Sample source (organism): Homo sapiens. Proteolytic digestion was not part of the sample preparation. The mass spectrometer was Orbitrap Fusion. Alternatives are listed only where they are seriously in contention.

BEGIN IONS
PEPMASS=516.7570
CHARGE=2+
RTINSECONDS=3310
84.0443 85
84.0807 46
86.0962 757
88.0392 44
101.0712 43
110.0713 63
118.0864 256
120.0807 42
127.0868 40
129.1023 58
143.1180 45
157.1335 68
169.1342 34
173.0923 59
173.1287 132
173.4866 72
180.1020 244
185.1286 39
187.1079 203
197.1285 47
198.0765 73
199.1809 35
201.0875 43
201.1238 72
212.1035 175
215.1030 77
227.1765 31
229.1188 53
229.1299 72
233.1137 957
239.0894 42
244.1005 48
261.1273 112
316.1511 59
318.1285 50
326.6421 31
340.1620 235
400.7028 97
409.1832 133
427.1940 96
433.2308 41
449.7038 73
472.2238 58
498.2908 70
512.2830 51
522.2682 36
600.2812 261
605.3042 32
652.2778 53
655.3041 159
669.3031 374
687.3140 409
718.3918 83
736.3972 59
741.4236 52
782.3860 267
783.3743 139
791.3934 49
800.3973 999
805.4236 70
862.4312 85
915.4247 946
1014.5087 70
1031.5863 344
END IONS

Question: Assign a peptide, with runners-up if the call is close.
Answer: LM(+15.99)PNQSIDV
Probability: 99%

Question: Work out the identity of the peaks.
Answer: 84.0443 Q-NH3 immonium; 86.0962 L/I immonium; 88.0392 D immonium; 101.0712 Q immonium; 118.0864 y1; 173.1287 internal SI-CO; 197.1285 b2-CH4SO; 201.1238 internal SI; 212.1035 internal PN; 215.1030 y2-H2O; 229.1188 internal ID; 233.1137 y2; 261.1273 b2; 316.1511 internal SID; 340.1620 internal PNQ; 427.1940 internal PNQS; 433.2308 y4; 472.2238 b4; 600.2812 b5; 655.3041 internal PNQSID; 669.3031 b6-H2O; 687.3140 b6; 736.3972 b7-CH4SO; 782.3860 b7-H2O; 783.3743 b7-NH3; 800.3973 b7; 915.4247 b8

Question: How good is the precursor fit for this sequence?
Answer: From the calculated m/z, 516.7551, an error of +3.6 ppm follows.

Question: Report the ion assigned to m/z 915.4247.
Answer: m/z 915.4247 is b8: the first 8 residues (LMPNQSID), charge 1+.

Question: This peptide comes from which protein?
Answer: AP-2 complex subunit beta (AP2B1, P63010), residues 776 to 784.